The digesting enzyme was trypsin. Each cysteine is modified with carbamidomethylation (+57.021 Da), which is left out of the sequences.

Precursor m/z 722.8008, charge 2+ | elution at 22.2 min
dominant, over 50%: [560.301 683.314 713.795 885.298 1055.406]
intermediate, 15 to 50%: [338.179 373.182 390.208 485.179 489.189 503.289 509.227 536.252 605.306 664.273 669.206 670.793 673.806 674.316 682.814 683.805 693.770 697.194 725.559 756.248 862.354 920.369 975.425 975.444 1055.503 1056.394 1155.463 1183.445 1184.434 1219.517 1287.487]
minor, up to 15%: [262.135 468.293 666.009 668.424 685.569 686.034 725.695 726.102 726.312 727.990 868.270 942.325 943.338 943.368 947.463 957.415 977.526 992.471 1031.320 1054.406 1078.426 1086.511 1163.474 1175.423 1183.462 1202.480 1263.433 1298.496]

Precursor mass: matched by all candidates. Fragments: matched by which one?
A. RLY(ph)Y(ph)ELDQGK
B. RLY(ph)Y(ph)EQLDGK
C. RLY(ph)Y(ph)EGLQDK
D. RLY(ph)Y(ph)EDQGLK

It is C, RLY(ph)Y(ph)EGLQDK. Matched b and y ions per candidate: 5 for A, 5 for B, 10 for C and 5 for D.

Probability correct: 99%
Peak assignments: y2 (262.135), y4 (503.289), y5 (560.301), precursor-H3PO4^2+ (673.806), precursor-H2O^2+ (713.795), b4 (756.248), b5-NH3 (868.270), b5 (885.298), b6 (942.325), b7 (1055.406), a8 (1155.463), y8 (1175.423), b8 (1183.462), b9 (1298.496)